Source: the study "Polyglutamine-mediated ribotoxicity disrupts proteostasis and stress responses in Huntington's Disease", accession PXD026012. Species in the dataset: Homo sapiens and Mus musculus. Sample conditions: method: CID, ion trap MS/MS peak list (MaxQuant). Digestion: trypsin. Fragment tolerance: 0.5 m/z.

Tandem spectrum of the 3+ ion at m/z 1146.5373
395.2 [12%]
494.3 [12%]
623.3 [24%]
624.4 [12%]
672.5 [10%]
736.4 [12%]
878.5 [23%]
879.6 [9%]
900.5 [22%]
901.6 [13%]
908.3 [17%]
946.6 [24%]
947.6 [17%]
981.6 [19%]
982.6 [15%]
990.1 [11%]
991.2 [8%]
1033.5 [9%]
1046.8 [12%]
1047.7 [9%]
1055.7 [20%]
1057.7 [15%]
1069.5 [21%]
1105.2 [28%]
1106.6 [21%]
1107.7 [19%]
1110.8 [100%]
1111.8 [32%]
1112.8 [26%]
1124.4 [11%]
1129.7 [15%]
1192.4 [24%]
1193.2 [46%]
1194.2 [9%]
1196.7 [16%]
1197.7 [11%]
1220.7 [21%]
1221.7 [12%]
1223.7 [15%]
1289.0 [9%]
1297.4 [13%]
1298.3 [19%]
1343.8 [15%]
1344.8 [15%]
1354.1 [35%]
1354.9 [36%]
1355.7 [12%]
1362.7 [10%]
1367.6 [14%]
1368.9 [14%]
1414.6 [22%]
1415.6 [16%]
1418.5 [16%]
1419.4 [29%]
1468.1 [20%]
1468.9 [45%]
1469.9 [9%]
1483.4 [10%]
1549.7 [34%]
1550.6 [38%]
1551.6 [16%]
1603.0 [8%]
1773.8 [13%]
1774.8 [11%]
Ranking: no peptide assigned
Measured neutral mass: 3436.590 Da